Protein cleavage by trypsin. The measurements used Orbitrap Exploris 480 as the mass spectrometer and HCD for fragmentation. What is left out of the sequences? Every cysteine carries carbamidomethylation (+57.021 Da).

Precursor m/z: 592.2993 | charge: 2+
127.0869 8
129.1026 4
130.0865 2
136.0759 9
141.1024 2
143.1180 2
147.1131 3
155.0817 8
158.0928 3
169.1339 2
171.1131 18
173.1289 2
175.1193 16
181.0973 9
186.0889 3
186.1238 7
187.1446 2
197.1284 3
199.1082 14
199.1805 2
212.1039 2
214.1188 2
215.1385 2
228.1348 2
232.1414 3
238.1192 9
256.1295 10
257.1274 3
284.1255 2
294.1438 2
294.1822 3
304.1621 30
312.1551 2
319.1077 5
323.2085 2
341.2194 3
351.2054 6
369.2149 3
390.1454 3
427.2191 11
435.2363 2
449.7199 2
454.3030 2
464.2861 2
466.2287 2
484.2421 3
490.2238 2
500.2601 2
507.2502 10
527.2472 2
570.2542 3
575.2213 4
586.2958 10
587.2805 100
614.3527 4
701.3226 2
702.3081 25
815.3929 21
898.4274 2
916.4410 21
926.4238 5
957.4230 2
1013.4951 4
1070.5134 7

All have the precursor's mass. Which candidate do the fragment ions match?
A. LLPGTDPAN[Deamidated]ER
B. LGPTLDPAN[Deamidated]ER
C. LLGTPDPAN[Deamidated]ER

B fits best. Matched b and y ions stand at 8 for A, 13 for B and 8 for C.

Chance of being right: 0.99
Marked peaks:
175.12 y1
304.16 y2
490.22 y4
587.28 y5
294.14 y5²⁺
702.31 y6
815.39 y7
916.44 y8
1013.50 y9
507.25 y9²⁺
1070.51 y10
171.11 b2
369.21 b4
158.09 y1-NH3
570.25 y5-NH3
898.43 y8-H2O
449.72 y8-H2O²⁺
527.25 y10-NH3²⁺
351.21 b4-H2O
464.29 b5-H2O
143.12 a2
341.22 a4
127.09 internal GP-CO
155.08 internal GP
181.10 internal PT-H2O
187.14 internal TL-CO
197.13 internal TL-H2O
199.11 internal PT
215.14 internal TL
238.12 internal GPT-H2O
256.13 internal GPT
284.13 internal DPA
427.22 internal PTLD